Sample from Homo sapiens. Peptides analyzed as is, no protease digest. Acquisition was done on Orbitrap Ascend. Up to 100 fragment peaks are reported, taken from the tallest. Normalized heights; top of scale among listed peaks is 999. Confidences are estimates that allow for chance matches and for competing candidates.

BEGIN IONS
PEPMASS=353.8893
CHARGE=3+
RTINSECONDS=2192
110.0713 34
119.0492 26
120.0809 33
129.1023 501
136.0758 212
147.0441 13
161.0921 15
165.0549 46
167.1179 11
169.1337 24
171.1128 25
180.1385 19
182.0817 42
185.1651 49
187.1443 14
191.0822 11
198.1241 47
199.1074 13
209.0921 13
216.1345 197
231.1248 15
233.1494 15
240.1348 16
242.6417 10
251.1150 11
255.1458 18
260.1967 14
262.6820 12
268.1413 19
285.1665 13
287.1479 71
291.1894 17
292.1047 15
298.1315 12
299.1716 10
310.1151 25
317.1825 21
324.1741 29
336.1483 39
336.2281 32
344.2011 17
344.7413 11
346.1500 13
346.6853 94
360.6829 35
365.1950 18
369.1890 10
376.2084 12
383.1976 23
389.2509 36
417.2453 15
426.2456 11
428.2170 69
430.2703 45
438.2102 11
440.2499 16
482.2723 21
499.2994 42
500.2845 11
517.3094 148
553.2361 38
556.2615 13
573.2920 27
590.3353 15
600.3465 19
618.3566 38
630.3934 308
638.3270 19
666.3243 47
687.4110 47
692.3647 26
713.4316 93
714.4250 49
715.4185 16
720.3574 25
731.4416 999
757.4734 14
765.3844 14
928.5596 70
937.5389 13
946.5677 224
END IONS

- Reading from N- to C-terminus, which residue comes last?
  Leucine or isoleucine (L/I).

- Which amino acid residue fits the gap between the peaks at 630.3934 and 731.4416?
  Observed 101.0482, residue mass 101.0477, matched to threonine (T).

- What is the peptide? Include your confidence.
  {"ISKTLQRTL": "99%"}

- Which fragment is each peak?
  y6 731.4416
y5 630.3934
y8 946.5677
internal SK 216.1345
y4 517.3094
y6-H2O 713.4316
b8 928.5596
internal SK-H2O 198.1241
b4 430.2703
y4-H2O 499.2994
y3 389.2509
internal SKT 317.1825
y2 233.1494
internal QR 285.1665
y4-NH3 500.2845
internal SKT-H2O 299.1716

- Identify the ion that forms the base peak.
  The ion at m/z 731.4416 is y6, corresponding to the last 6 residues (TLQRTL), charge 1+.

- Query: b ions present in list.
  b4 and b8.

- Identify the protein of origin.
  U4/U6 small nuclear ribonucleoprotein Prp31 (PRPF31, Q8WWY3), residues 420 to 428.